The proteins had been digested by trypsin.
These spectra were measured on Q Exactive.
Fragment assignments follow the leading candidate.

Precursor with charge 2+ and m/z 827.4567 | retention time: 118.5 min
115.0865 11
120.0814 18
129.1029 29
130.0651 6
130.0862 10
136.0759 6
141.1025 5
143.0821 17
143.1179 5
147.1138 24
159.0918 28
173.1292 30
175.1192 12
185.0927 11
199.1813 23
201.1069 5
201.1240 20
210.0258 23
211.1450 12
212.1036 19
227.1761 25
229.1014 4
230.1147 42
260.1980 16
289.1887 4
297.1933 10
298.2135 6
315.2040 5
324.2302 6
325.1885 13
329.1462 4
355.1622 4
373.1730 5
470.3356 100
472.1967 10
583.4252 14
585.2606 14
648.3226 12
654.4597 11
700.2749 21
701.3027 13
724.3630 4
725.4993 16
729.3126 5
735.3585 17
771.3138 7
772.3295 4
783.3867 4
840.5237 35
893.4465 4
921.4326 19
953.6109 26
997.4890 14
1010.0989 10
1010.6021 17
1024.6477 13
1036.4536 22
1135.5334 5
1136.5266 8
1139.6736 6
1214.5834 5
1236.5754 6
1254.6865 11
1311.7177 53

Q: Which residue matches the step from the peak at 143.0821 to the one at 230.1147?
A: The peaks are 87.0326 apart, matching serine (S) with residue mass 87.0320.

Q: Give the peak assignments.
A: [(147.1138, "y1"), (260.1980, "y2"), (470.3356, "y4"), (583.4252, "y5"), (654.4597, "y6"), (725.4993, "y7"), (840.5237, "y8"), (953.6109, "y9"), (1024.6477, "y10"), (1139.6736, "y11"), (1254.6865, "y12"), (1311.7177, "y13"), (143.0821, "b2"), (230.1147, "b3"), (129.1029, "y1-H2O"), (130.0862, "y1-NH3"), (212.1036, "b3-H2O"), (325.1885, "b4-H2O"), (115.0865, "a2"), (173.1292, "int. SL-CO"), (199.1813, "int. LI-CO"), (201.1240, "int. SL"), (211.1450, "int. LP"), (227.1761, "int. LI"), (324.2302, "int. LPL"), (373.1730, "int. SLGD")]

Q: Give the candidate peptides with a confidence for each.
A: AASLGDDALDAALPLIK
Estimated probability: 0.99

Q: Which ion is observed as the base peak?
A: m/z: 470.3356 | Ion: y4 | Description: the last 4 residues (PLIK), charge 1+

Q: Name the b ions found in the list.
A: b2 and b3.

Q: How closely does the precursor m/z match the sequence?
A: Theoretical m/z = 827.4565, thus error = +0.2 ppm.